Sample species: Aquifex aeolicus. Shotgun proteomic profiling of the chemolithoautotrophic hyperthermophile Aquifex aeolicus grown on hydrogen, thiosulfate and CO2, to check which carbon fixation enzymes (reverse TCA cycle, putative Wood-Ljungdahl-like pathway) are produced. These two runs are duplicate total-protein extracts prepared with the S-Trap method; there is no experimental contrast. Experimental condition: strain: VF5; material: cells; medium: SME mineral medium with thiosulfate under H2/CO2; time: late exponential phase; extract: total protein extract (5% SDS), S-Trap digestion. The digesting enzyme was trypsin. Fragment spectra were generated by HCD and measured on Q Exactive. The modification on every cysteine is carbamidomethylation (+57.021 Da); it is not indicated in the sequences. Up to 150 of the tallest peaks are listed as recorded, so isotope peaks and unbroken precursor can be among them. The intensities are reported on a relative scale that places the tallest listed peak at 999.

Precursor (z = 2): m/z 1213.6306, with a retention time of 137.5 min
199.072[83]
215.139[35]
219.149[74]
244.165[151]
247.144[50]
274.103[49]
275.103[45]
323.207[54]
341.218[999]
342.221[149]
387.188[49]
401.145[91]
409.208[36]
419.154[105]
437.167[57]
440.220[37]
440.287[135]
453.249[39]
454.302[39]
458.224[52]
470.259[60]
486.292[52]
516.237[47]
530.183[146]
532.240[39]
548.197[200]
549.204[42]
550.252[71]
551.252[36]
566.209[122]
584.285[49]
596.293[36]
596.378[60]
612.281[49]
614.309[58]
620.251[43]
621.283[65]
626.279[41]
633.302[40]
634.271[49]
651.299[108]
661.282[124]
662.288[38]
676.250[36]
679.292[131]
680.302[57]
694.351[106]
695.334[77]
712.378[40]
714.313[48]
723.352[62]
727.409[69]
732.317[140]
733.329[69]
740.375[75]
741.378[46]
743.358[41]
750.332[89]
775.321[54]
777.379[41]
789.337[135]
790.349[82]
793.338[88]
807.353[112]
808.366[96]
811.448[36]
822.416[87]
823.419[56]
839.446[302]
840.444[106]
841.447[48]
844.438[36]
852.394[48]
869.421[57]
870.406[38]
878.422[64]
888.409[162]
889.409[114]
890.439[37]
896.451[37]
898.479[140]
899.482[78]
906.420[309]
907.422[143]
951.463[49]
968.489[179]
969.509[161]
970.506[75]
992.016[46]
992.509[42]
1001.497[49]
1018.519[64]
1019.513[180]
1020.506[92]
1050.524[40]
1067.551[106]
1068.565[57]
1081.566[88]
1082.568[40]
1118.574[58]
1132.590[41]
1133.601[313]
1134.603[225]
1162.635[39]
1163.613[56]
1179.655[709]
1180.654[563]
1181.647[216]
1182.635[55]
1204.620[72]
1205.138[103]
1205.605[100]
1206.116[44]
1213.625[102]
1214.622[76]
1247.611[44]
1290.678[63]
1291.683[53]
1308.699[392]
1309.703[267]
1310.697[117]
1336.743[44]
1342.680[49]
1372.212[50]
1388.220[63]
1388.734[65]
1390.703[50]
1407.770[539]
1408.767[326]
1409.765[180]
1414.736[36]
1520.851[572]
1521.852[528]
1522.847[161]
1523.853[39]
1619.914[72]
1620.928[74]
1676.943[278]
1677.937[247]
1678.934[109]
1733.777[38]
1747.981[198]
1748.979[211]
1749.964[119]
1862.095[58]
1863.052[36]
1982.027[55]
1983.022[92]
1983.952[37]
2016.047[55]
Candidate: EYGSEIAGVIVEPIAGNMGVVPPK (firm, 99%)
Mods: none; Formula: C109H176N26O34S; Cleavages seen: 16 of 23; Source protein: Glutamate-1-semialdehyde 2,1-aminomutase (hemL, O66998); Residues: 192-215; Taxon: Aquifex aeolicus; Observed mass: 2425.247 Da
Marked peaks:
244.165 y2
274.103 GSE internal
275.103 b2-H2O
323.207 y3-H2O
341.218 y3
342.221 y3 13C
387.188 GSEI internal
419.154 b4-H2O
437.167 b4
440.287 y4
453.249 PIAGN internal
548.197 b5-H2O
549.204 b5-H2O 13C
566.209 b5
584.285 PIAGNM internal
596.378 y6
651.299 a6
661.282 b6-H2O
662.288 b6-H2O 13C
679.292 b6
680.302 b6 13C
727.409 y7
732.317 b7-H2O
750.332 b7
789.337 b8-H2O
807.353 b8
878.422 a9
888.409 b9-H2O
889.409 b9-H2O 13C
898.479 y9
899.482 y9 13C
906.420 b9
907.422 b9 13C
969.509 y10
970.506 y10 13C
1001.497 b10-H2O
1019.513 b10
1118.574 b11
1162.635 y12-NH3
1179.655 y12
1180.654 y12 13C
1181.647 y12 13C2
1204.620 prec-H2O^2+
1247.611 b12
1290.678 y13-H2O
1291.683 y13-H2O 13C
1308.699 y13
1309.703 y13 13C
1310.697 y13 13C2
1407.770 y14
1408.767 y14 13C
1409.765 y14 13C2
1520.851 y15
1521.852 y15 13C
1522.847 y15 13C2
1523.853 y15 13C3
1619.914 y16
1620.928 y16 13C
1676.943 y17
1677.937 y17 13C
1678.934 y17 13C2
1747.981 y18
1748.979 y18 13C